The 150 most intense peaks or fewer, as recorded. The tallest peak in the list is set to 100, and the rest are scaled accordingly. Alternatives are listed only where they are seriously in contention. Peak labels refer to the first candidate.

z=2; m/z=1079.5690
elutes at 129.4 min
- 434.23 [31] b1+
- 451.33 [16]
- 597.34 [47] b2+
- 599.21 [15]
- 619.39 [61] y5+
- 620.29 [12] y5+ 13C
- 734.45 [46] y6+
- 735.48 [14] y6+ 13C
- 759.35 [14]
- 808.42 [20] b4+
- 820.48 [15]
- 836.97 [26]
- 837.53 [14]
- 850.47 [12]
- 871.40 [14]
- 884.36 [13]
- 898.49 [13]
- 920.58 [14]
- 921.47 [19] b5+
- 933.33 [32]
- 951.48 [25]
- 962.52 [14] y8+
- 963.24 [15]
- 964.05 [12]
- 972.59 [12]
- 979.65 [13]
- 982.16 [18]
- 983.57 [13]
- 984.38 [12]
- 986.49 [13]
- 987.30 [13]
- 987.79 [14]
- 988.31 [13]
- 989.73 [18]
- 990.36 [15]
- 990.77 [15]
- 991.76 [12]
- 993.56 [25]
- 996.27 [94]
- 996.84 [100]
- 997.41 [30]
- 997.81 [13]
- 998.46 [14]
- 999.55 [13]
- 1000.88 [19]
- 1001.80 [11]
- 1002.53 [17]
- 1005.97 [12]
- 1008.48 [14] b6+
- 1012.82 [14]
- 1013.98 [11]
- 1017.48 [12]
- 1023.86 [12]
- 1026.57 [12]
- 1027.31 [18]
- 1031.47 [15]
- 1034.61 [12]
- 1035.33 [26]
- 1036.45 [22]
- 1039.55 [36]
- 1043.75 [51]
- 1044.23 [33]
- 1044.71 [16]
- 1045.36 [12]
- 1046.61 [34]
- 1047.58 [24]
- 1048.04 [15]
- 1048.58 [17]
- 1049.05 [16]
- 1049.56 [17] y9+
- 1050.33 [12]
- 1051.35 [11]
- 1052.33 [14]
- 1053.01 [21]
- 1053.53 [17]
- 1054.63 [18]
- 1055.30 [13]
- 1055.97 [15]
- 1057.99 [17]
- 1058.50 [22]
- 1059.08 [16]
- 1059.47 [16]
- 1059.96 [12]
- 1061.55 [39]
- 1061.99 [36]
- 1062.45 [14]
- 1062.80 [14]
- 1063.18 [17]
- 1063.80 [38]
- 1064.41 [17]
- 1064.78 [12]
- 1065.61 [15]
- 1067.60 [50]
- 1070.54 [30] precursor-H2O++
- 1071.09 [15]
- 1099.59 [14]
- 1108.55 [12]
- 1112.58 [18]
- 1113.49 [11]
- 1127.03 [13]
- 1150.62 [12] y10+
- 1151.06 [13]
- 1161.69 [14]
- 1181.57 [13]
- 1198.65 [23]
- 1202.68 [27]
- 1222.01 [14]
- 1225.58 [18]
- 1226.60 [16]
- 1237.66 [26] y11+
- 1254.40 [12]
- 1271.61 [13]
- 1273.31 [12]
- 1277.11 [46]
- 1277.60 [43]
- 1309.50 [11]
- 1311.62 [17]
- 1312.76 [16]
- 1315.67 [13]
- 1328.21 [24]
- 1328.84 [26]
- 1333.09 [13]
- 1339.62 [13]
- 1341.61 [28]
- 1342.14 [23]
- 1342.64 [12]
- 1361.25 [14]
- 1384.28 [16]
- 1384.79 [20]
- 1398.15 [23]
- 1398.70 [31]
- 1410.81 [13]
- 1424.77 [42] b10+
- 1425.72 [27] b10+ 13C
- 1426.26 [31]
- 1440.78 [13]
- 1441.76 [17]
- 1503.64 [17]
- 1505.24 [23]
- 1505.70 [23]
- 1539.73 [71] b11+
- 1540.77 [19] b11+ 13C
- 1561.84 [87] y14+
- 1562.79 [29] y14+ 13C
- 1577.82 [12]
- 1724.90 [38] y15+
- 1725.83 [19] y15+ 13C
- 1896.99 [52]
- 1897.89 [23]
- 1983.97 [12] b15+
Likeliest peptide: (tmtpro)-EYPNLSTSLDDAFLLR (secure, 99%)
Mods: a TMTpro tag on the N-terminus
Chemical formula: C91[13C]7H153N21[15N]2O31
Monoisotopic mass: 2157.1278 Da
Precursor mass error: -2.0 ppm
Bond coverage: 10 of 15
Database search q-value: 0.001
Protein's organism: Homo sapiens
Residues whose order the peaks leave open: P3-N4, L9-D10, A12-L15

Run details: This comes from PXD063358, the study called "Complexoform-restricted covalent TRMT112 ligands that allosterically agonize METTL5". The origin of the sample is Homo sapiens. Sample conditions: strain: Ramos; material: cells; extract: streptavidin enrichment of probe-labelled proteins (protein-directed ABPP); method: TMT multiplex, MS3, Orbitrap; multiplexed conditions: DMSO or competitors FWG-1A, FWG-1B, FWG-2A, FWG-2B (50 µM, 3 h) followed by alkyne probes FWG-3A, FWG-3B, FWG-4A, FWG-4B (10 µM, 1 h); fraction: 07. Digestion of the proteins employed trypsin. Fragmentation: CID. Fragments were measured at unit resolution, so match them within 0.5 m/z.